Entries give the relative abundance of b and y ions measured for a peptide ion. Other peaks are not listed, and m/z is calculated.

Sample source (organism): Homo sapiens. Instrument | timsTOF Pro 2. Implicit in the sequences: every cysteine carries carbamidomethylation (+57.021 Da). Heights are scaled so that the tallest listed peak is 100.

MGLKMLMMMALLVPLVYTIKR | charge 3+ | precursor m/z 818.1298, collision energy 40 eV
add_peak(390.242, 26) [y(6)^2]
add_peak(446.784, 45) [y(7)^2]
add_peak(468.731, 90) [b(8)^2]
add_peak(495.311, 66) [y(8)^2]
add_peak(517.346, 43) [y(4)]
add_peak(534.251, 40) [b(9)^2]
add_peak(544.845, 23) [y(9)^2]
add_peak(561.289, 10) [b(5)]
add_peak(569.769, 63) [b(10)^2]
add_peak(601.387, 22) [y(10)^2]
add_peak(626.311, 32) [b(11)^2]
add_peak(674.373, 55) [b(6)]
add_peak(680.409, 55) [y(5)]
add_peak(682.853, 28) [b(12)^2]
add_peak(779.477, 34) [y(6)]
add_peak(805.413, 33) [b(7)]
add_peak(892.561, 10) [y(7)]
add_peak(936.454, 32) [b(8)]
add_peak(989.614, 100) [y(8)]
add_peak(1088.683, 12) [y(9)]
add_peak(1138.531, 63) [b(10)]
add_peak(1201.767, 69) [y(10)]
add_peak(1251.615, 14) [b(11)]
add_peak(1364.699, 25) [b(12)]

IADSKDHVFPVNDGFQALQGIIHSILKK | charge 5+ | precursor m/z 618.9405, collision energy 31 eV
add_peak(504.832, 100) [y(9)^2]
add_peak(507.256, 58) [b(9)^2]
add_peak(515.282, 37) [b(5)]
add_peak(588.408, 52) [y(5)]
add_peak(625.403, 15) [y(11)^2]
add_peak(662.338, 98) [b(12)^2]
add_peak(725.467, 40) [y(6)]
add_peak(748.362, 74) [b(14)^2]
add_peak(821.897, 40) [b(15)^2]
add_peak(951.635, 71) [y(8)]
add_peak(1008.656, 20) [y(9)]
add_peak(1070.526, 48) [b(20)^2]

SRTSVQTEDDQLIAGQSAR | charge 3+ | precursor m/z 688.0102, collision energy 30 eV
add_peak(345.188, 53) [b(3)]
add_peak(351.698, 100) [y(7)^2]
add_peak(461.247, 14) [y(4)]
add_peak(518.268, 92) [y(5)]
add_peak(531.289, 49) [b(5)]
add_peak(560.249, 36) [b(10)^2]
add_peak(589.305, 78) [y(6)]
add_peak(624.279, 36) [b(11)^2]
add_peak(659.347, 32) [b(6)]
add_peak(680.821, 70) [b(12)^2]
add_peak(702.389, 30) [y(7)]
add_peak(815.473, 55) [y(8)]
add_peak(943.532, 30) [y(9)]
add_peak(1119.491, 14) [b(10)]
add_peak(1247.550, 15) [b(11)]